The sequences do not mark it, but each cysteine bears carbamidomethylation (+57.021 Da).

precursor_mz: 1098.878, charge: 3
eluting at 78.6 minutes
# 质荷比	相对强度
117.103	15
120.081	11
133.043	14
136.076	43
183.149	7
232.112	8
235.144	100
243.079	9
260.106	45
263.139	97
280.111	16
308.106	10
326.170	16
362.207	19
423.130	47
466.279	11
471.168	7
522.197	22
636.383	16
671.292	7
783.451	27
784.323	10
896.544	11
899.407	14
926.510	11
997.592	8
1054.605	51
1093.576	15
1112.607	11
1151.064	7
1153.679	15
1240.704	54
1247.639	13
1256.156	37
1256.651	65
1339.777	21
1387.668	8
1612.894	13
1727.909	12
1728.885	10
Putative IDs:
1. YVVCFDPLDGSSNIDCLVSVGTIFGIYRK - high, 99%
Elemental formula: C148H228N36O45S2
Calculated mass: 3293.6101 Da
Cleavages seen: 16 of 28
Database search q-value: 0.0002
From protein: Fructose-1,6-bisphosphatase 1 (FBP1, P09467)
Position in protein: 114-142
Measured neutral mass: 3293.612 Da
Order taken from the database: Y1-V2, C4-D6, P7-L8, G10-I14, C16-L17, G25-I26, Y27-K29
Annotation:
| m/z | ion |
|---|---|
| 235.14 | a2 |
| 263.14 | b2 |
| 1256.65 | y23 2+ iso1 |
| 1240.70 | y11 |
| 1054.61 | y9 |
| 260.11 | int VC |
| 136.08 | imm Y |
| 1256.16 | y23 2+ |
| 783.45 | y6 |
| 1339.78 | y12 |
| 362.21 | b3 |
| 280.11 | int CF-CO |
| 636.38 | y5 |
| 326.17 | int DPL |
| 1093.58 | y20 2+ |
| 1153.68 | y10 |
| 133.04 | imm C(cam) |
| 1247.64 | y23-NH3 2+ |
| 1612.89 | y14 |
| 1727.91 | y15 |
| 466.28 | y3 |
| 896.54 | y7 |
| 120.08 | imm F |
| 784.32 | b6 |
| 308.11 | int CF |
| 997.59 | y8 |
| 232.11 | int VC-CO |
| 1151.06 | y21 2+ |

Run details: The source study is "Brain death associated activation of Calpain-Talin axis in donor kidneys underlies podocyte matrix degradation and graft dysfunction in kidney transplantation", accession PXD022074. Sample source (organism): Homo sapiens. Experimental condition: run type: fraction series; material: kidney cortex biopsy, pooled; fraction: gel slice 16. Digestion enzyme: trypsin. Acquired on Q Exactive HF.